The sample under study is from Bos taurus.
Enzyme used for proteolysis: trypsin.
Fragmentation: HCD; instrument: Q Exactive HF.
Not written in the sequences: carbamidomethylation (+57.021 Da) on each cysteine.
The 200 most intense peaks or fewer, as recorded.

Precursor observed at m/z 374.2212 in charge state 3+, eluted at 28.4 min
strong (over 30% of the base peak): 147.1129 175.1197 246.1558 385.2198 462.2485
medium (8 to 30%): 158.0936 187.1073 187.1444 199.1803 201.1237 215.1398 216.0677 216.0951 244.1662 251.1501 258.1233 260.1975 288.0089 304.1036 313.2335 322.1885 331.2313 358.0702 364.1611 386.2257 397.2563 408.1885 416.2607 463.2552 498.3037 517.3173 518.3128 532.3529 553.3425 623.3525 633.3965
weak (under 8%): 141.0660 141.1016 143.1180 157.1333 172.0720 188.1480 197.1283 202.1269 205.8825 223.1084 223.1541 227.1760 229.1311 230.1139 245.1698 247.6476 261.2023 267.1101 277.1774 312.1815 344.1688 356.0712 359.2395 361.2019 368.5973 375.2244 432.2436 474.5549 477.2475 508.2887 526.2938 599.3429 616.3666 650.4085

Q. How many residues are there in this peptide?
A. It contains 9 residues.

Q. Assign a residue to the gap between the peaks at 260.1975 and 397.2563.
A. Gap of 137.0588 observed, consistent with residue mass 137.0589 for histidine (H).

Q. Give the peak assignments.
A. y1+ +K 147.1129 | y2+ +L 260.1975 | y3+ +H 397.2563 | y4+ +E 526.2938 | y5+ +P 623.3525 | y5++ 312.1815 | y8+++ +LDL 322.1885 | b3+ +RLD 385.2198 | b4+ +L 498.3037 | y4-H2O+ 508.2887 | int PEH 364.1611 | int LPEH 477.2475 | y2+ iso1 261.2023 | b3+ iso1 386.2257

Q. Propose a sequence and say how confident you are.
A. RLDLPEHLK (99%)